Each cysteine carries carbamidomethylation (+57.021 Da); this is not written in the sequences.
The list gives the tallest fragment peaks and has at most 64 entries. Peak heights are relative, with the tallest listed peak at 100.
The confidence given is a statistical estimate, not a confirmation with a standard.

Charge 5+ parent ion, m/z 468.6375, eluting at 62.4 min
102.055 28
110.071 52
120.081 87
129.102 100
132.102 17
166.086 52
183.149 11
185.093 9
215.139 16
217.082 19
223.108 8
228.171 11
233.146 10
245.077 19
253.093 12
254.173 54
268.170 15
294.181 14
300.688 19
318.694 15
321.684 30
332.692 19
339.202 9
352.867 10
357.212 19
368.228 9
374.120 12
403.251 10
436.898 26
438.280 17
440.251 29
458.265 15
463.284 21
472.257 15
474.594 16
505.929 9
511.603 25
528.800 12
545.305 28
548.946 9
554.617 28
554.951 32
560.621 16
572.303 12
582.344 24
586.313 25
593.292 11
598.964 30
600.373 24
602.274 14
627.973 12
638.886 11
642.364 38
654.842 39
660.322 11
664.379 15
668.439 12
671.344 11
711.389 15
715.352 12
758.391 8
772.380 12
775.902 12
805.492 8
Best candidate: KVETSDEEIHDLHQRIDKF
P(correct): 99%
Calculated monoisotopic mass: 2338.1553 Da
Mass error: -1.8 ppm
Bond coverage: 13 of 18
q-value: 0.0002
Observed mass: 2338.151 Da
Residues whose order the peaks leave open: K1-V2, H13-D17
Peaks accounted for:
102.055 28 imm(E)
110.071 52 imm(H)
120.081 87 imm(F)
129.102 100 unassigned
132.102 17 unassigned
166.086 52 y1
183.149 11 unassigned
185.093 9 unassigned
215.139 16 unassigned
217.082 19 unassigned
223.108 8 unassigned
228.171 11 b2
233.146 10 unassigned
245.077 19 unassigned
253.093 12 unassigned
254.173 54 unassigned
268.170 15 unassigned
294.181 14 y2
300.688 19 unassigned
318.694 15 unassigned
321.684 30 unassigned
332.692 19 unassigned
339.202 9 b3-H2O
352.867 10 y8 3+
357.212 19 b3
368.228 9 unassigned
374.120 12 DEE internal
403.251 10 unassigned
436.898 26 y10 3+
438.280 17 unassigned
440.251 29 b4-H2O
458.265 15 b4
463.284 21 unassigned
472.257 15 y7 2+
474.594 16 y11 3+
505.929 9 unassigned
511.603 25 unassigned
528.800 12 y8 2+
545.305 28 unassigned
548.946 9 unassigned
554.617 28 unassigned
554.951 32 unassigned
560.621 16 y13 3+
572.303 12 unassigned
582.344 24 unassigned
586.313 25 y9 2+
593.292 11 unassigned
598.964 30 y14 3+
600.373 24 unassigned
602.274 14 unassigned
627.973 12 y15 3+
638.886 11 unassigned
642.364 38 unassigned
654.842 39 y10 2+
660.322 11 b6
664.379 15 unassigned
668.439 12 unassigned
671.344 11 unassigned
711.389 15 y11 2+
715.352 12 unassigned
758.391 8 unassigned
772.380 12 unassigned
775.902 12 y12 2+
805.492 8 unassigned

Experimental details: Taxon: Homo sapiens. Recorded for this sample: material: prefrontal cortex, sarkosyl-insoluble filament extract; clinical group: FTLD-TDP type C; extract: sarkosyl-insoluble, chymotrypsin digest; fraction: 2. The enzyme used for digestion was chymotrypsin. Precursors were fragmented using HCD; instrument: Q Exactive Plus.